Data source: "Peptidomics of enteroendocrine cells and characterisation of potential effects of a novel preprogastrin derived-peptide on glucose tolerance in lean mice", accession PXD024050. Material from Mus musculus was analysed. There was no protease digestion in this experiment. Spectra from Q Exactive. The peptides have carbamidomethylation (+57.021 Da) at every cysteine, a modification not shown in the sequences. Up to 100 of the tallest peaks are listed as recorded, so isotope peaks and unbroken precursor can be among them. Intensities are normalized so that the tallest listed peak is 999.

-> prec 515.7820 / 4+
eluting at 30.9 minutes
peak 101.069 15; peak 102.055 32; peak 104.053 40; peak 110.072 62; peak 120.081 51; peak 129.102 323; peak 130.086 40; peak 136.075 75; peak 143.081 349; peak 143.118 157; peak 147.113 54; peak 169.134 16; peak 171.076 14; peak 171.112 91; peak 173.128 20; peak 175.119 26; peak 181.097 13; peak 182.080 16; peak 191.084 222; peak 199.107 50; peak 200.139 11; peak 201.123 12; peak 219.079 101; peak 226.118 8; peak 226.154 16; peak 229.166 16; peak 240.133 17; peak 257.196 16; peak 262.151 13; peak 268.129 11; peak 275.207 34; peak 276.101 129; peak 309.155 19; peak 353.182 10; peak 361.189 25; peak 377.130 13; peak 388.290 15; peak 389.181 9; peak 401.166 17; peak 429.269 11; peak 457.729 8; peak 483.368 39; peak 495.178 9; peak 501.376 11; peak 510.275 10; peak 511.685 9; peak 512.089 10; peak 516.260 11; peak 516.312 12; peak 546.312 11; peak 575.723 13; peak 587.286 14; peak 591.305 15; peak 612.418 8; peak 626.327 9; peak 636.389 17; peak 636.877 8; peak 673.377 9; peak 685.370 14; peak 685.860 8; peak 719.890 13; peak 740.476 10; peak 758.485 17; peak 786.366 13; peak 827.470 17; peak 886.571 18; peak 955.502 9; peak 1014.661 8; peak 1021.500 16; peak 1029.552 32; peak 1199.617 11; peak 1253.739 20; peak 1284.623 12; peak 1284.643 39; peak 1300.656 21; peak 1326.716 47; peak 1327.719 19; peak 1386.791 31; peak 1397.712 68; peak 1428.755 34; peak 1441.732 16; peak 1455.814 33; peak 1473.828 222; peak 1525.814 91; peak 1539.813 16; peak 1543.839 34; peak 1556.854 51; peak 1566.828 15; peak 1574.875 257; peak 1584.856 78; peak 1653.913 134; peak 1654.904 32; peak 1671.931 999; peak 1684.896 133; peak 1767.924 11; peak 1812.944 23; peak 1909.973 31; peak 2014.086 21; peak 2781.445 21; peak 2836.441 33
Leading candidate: SMGLPTSDEQKKQEILKK
Estimated confidence: 0.99
Monoisotopic mass: 2059.0983 Da | Explained intensity: 63% | Protein: Nuclear migration protein nudC (Nudc, O35685) | Precursor neutral mass: 2059.099 Da | Residues the ladder does not order: S1-M2, E9-Q10, K12-E14
Peaks accounted for: [(147.113, "y1"), (275.207, "y2"), (388.290, "y3"), (501.376, "y4"), (886.571, "y7"), (1014.661, "y8"), (636.389, "y10++"), (1386.791, "y11"), (1473.828, "y12"), (1574.875, "y13"), (1671.931, "y14"), (219.079, "b2"), (276.101, "b3"), (389.181, "b4"), (587.286, "b6"), (129.102, "y1-H2O"), (130.086, "y1-NH3"), (257.196, "y2-H2O"), (483.368, "y4-H2O"), (1455.814, "y12-H2O"), (1556.854, "y13-H2O"), (1653.913, "y14-H2O"), (1284.623, "b12-H2O"), (191.084, "a2"), (361.189, "a4"), (143.118, "internal-GL-CO"), (171.112, "internal-GL"), (181.097, "internal-PT-H2O"), (199.107, "internal-PT"), (401.166, "internal-PTSD"), (102.055, "imm E"), (104.053, "imm M"), (1654.904, "y14-H2O isotope")]